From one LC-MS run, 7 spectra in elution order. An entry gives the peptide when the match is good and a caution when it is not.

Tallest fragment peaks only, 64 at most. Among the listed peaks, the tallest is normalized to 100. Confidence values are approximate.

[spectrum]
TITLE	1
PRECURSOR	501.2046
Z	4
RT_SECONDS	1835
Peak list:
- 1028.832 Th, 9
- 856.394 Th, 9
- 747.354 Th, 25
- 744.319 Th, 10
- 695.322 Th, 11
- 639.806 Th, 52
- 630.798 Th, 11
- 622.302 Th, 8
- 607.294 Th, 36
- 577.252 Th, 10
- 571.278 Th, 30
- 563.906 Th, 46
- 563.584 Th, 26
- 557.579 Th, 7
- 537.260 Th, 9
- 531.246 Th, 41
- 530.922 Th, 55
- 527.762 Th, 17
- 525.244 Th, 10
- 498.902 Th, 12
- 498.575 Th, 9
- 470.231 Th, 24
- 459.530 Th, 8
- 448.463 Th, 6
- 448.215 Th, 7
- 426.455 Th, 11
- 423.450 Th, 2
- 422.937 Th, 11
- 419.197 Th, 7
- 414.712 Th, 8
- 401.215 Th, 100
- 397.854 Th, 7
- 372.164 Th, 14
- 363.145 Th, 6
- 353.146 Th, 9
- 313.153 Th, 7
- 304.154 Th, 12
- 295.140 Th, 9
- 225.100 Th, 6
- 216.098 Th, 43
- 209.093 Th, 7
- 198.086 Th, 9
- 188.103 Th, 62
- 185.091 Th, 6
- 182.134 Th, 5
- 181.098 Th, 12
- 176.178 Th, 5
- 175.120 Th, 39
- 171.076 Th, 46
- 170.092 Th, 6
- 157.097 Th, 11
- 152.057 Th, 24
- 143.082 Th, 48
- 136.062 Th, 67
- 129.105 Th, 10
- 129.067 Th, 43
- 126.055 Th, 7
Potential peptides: {"NTPSQHSHS(ph)IQHS(ph)PER": "35%", "NTPSQHS(ph)HSIQHS(ph)PER": "30%", "NTPS(ph)QHSHSIQHS(ph)PER": "20%"}
Species: Homo sapiens
Peak identities (first sequence):
| m/z | ion |
|---|---|
| 175.12 | y1+ |
| 188.10 | a2+ |
| 198.09 | b2-H2O+ |
| 216.10 | b2+ |
| 295.14 | b3-H2O+ |
| 304.15 | y5-H3PO4++ |
| 313.15 | b3+ |
| 401.22 | y3+ |
| 607.29 | y5-H3PO4+ |

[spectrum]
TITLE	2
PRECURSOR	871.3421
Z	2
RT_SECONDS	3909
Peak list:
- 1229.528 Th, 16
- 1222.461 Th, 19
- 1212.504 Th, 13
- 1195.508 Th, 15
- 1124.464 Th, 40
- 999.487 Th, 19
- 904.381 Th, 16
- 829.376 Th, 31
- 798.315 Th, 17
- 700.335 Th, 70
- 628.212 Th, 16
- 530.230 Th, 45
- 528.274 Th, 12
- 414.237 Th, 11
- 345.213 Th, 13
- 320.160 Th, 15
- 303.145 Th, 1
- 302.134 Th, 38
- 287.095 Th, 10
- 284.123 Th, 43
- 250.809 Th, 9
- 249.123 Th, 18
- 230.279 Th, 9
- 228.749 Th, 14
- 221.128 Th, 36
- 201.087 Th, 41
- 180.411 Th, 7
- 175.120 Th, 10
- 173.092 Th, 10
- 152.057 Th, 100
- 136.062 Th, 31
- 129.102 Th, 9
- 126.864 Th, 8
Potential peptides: {"AETFAGYDC(cam)TNS(ph)PTK": "98%"}
Modified residues: carbamidomethylation on C9 and phosphorylation on S12 | Chemical formula: C70H105N18O30PS | Precursor mass error: -0.3 ppm | Species: Homo sapiens | Order taken from the database: A1-E2, F4-A5, G6-S12, P13-K15
Peak identities:
| m/z | ion |
|---|---|
| 129.10 | y1-H2O+ |
| 173.09 | a2+ |
| 201.09 | b2+ |
| 284.12 | b3-H2O+ |
| 302.13 | b3+ |
| 320.16 | int TFA |
| 345.21 | y3+ |
| 414.24 | y4-H3PO4+ |
| 528.27 | y5-H3PO4+ |
| 904.38 | y8-H3PO4+ |
| 1124.46 | y10-H3PO4+ |
| 1195.51 | y11-H3PO4+ |
| 1222.46 | y10+ |

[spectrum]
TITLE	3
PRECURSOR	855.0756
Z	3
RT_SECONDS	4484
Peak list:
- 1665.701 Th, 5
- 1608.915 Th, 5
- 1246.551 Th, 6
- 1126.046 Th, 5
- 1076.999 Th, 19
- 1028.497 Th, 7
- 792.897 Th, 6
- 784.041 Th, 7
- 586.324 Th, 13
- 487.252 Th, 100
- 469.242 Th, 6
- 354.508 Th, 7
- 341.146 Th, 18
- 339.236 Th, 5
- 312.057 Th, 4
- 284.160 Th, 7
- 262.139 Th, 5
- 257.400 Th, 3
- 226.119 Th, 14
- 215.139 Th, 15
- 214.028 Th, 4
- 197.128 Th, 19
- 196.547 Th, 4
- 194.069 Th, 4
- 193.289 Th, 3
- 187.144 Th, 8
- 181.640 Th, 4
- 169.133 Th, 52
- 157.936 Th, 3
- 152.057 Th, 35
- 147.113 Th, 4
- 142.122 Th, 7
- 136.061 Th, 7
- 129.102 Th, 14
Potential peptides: {"LTPVSLSNS(ph)PIKGADC(cam)QEVPQDK": "65%", "LTPVSLS(ph)NSPIKGADC(cam)QEVPQDK": "15%", "LTPVS(ph)LSNSPIKGADC(cam)QEVPQDK": "10%"}
Species: Homo sapiens
Peak identities (first sequence):
| m/z | ion |
|---|---|
| 129.10 | y1-H2O+ |
| 147.11 | y1+ |
| 187.14 | a2+ |
| 197.13 | b2-H2O+ |
| 215.14 | b2+ |
| 226.12 | int PQ |
| 262.14 | y2+ |
| 284.16 | int PVS |
| 341.15 | int PQD |
| 469.24 | y4-H2O+ |
| 487.25 | y4+ |
| 586.32 | y5+ |
| 792.90 | y14++ |
| 1077.00 | y19++ |
| 1126.05 | y21-H3PO4++ |
| 1246.55 | y11+ |

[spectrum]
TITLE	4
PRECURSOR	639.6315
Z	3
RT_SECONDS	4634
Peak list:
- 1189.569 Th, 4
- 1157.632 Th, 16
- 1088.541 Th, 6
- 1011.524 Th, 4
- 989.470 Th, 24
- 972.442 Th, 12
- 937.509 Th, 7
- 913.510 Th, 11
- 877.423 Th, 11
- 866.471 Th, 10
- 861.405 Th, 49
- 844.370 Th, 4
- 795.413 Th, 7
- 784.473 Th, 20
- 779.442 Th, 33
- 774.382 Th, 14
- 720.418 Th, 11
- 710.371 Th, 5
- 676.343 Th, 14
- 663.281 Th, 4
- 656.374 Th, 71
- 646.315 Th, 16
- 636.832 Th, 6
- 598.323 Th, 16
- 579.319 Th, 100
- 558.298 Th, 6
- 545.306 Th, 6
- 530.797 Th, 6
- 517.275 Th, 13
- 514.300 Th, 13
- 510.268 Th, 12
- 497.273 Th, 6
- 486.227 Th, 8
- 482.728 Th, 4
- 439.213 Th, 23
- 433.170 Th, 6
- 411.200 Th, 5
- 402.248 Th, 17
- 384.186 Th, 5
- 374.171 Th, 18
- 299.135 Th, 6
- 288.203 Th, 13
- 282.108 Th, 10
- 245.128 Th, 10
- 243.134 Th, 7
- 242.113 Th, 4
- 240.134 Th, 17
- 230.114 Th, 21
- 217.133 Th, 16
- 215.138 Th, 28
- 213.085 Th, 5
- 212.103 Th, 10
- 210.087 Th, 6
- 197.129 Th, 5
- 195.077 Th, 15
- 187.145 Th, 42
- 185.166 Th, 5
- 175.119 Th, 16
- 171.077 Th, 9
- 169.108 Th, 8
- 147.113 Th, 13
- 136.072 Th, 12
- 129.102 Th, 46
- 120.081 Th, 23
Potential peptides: {"TQS(ph)TFDPFEKPANQVK": "85%", "TQST(ph)FDPFEKPANQVK": "15%"}
Modified residues: phosphorylation on S3 | Chemical formula: C82H126N21O30P | Precursor mass error: +0.5 ppm | Species: Homo sapiens | Order taken from the database: T1-Q2, S3-T4, P11-V15
Peak identities (first sequence):
| m/z | ion |
|---|---|
| 120.08 | immonium F |
| 129.10 | y1-H2O+ |
| 147.11 | y1+ |
| 212.10 | b2-H2O+ |
| 213.09 | b2-NH3+ |
| 230.11 | b2+ |
| 299.14 | b3-H3PO4+ |
| 374.17 | int PFE |
| 411.20 | int PANQ |
| 510.27 | int PANQV |
| 530.80 | y9++ |
| 579.32 | y10++ |
| 636.83 | y11++ |
| 656.37 | y6+ |
| 710.37 | y12++ |
| 784.47 | y7+ |
| 913.51 | y8+ |
| 1157.63 | y10+ |
Probable co-eluting peptide: TLTGTAALTVQSQEDNLR, 3+, precursor 640.00. Ions: y1+ 175.12, b2+ 215.14, y2+ 288.20, y3+ 402.25, y4+ 517.28, y5+ 646.32, y7+ 861.41, y8+ 989.47, y9+ 1088.54

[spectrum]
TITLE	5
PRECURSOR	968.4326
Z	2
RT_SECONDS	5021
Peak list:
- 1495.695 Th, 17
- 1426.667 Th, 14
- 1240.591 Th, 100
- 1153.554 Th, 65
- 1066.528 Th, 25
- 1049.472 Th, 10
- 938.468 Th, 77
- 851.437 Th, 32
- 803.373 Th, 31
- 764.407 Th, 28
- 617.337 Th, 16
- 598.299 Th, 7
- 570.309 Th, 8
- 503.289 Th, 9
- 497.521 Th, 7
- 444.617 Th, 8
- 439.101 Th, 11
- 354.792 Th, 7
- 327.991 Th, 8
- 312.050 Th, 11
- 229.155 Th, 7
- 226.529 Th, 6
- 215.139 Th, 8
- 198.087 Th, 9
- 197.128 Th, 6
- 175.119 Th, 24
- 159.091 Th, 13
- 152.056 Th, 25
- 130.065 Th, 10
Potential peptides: {"LTQS(ph)WSSQSSFNSLQR": "95%"}
Modified residues: phosphorylation on S4 | Chemical formula: C79H123N24O31P | Precursor mass error: -0.9 ppm | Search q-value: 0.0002 | Species: Homo sapiens | Order taken from the database: L1-T2, Q3-S4, S13-Q15
Peak identities:
| m/z | ion |
|---|---|
| 159.09 | immonium W |
| 175.12 | y1+ |
| 197.13 | b2-H2O+ |
| 215.14 | b2+ |
| 503.29 | y4+ |
| 598.30 | b5-H3PO4+ |
| 617.34 | y5+ |
| 764.41 | y6+ |
| 851.44 | y7+ |
| 938.47 | y8+ |
| 1066.53 | y9+ |
| 1153.55 | y10+ |
| 1240.59 | y11+ |
| 1426.67 | y12+ |
| 1495.70 | y13-H3PO4+ |

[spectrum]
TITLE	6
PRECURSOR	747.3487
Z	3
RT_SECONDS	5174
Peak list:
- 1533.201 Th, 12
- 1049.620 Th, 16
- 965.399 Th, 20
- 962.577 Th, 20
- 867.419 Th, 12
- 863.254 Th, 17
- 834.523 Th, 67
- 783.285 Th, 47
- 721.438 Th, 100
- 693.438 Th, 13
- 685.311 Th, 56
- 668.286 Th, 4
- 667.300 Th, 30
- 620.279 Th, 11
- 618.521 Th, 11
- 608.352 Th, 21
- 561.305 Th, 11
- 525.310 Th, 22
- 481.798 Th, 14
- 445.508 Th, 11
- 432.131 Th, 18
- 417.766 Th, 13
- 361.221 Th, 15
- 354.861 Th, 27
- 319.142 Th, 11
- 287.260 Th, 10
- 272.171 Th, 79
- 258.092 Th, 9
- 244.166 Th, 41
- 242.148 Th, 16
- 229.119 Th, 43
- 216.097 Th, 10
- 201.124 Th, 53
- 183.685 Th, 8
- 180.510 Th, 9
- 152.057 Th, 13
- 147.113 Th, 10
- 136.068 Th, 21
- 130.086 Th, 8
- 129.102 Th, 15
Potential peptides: {"GSRPPLILQSQS(ph)LPC(cam)SS(ph)PR": "80%", "GSRPPLILQSQS(ph)LPC(cam)S(ph)SPR": "10%"}
Species: Homo sapiens
Peak identities (first sequence):
| m/z | ion |
|---|---|
| 216.10 | int QS |
| 242.15 | int LQ |
| 258.09 | int PC(cam) |
| 272.17 | y2+ |
| 361.22 | b7++ |
| 417.77 | b8++ |
| 481.80 | b9++ |
| 525.31 | b10++ |
| 608.35 | b6+ |
| 685.31 | y6-H3PO4+ |
| 693.44 | a7+ |
| 721.44 | b7+ |
| 783.29 | y6+ |
| 834.52 | b8+ |
| 962.58 | b9+ |
| 965.40 | y8-H3PO4+ |
| 1049.62 | b10+ |

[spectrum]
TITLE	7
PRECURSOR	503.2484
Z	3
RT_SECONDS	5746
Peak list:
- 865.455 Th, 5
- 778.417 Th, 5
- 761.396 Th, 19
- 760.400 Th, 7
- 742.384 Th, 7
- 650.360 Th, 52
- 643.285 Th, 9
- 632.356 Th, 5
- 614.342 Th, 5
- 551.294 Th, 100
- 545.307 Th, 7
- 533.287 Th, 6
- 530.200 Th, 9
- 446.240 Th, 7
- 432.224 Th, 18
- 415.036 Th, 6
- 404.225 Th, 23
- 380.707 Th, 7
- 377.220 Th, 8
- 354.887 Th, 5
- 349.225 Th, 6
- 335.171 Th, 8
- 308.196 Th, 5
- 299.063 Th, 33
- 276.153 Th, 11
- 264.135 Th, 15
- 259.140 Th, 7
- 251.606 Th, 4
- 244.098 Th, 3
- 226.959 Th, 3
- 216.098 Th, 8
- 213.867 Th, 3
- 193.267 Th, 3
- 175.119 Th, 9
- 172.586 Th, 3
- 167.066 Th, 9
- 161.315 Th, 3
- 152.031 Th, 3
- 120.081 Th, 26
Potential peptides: {"APS(ph)PPLSQVFQTR": "99%"}
Modified residues: phosphorylation on S3 | Chemical formula: C64H103N18O22P | Precursor mass error: +0.1 ppm | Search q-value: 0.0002 | Species: Homo sapiens | Order taken from the database: A1-P5, Q11-T12
Peak identities:
| m/z | ion |
|---|---|
| 120.08 | immonium F |
| 175.12 | y1+ |
| 216.10 | int SQ |
| 259.14 | y2-NH3+ |
| 276.15 | y4++ |
| 308.20 | int PPL |
| 335.17 | b4-H3PO4+ |
| 380.71 | y6-H2O++ |
| 404.23 | y3+ |
| 432.22 | b5-H3PO4+ |
| 530.20 | b5+ |
| 533.29 | y4-H2O+ |
| 545.31 | b6-H3PO4+ |
| 551.29 | y4+ |
| 632.36 | y5-H2O+ |
| 643.29 | b6+ |
| 650.36 | y5+ |
| 760.40 | b8-H3PO4+ |
| 761.40 | y6-NH3+ |
| 778.42 | y6+ |
| 865.46 | y7+ |

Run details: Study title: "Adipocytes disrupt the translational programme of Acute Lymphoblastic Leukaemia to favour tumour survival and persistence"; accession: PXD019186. Sample from Homo sapiens. Experimental condition: strain: Nalm-6; material: leukaemia cells isolated from co-culture; health: acute lymphoblastic leukaemia; medium: RPMI 1640 with 10% FBS; extract: phosphopeptides (TiO2 enrichment). Enzyme: trypsin. Measurements were performed with Q Exactive as the instrument.